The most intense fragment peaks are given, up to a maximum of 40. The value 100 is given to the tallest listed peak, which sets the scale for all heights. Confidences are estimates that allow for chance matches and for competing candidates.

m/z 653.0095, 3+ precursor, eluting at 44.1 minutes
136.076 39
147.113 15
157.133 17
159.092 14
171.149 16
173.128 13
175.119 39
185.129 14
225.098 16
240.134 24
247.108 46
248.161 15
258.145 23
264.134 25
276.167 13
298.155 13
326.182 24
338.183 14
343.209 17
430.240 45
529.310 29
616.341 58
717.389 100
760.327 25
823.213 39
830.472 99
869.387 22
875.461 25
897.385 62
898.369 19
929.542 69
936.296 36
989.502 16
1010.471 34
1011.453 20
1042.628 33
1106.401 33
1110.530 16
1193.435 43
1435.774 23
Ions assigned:
* 175.119 = y1 +R
* 343.209 = y3 +PA
* 430.240 = y4 +S
* 529.310 = y5 +V
* 616.341 = y6 +S
* 717.389 = y7 +T
* 830.472 = y8 +I
* 929.542 = y9 +V
* 1042.628 = y10 +L
* 326.182 = y3-NH3
* 760.327 = b7-H2O
* 897.385 = b8-H2O
* 898.369 = b8-NH3
* 1010.471 = b9-H2O
* 1011.453 = b9-NH3
* 1110.530 = b10-NH3
* 264.134 = a2
* 225.098 = int SH
* 240.134 = int GLS-H2O
* 258.145 = int GLS
* 338.183 = int LSH
* 136.076 = imm Y
Candidates:
#1 QYNDGLSHLVITSVSPAR	99%
Modified residues: none
Chemical formula: C85H137N25O28
Calculated monoisotopic mass: 1956.0065 Da
Mass error: +0.1 ppm
Share of listed intensity explained: 67%
Bonds covered: 9 of 17
Neutral mass: 1956.007 Da
Residues the ladder does not order: Q1-H8, P16-A17

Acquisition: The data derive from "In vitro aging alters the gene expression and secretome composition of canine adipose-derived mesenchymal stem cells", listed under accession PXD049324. The sample comes from Canis lupus familiaris. Proteolytic enzyme: trypsin. The measurements were made on Q Exactive Plus.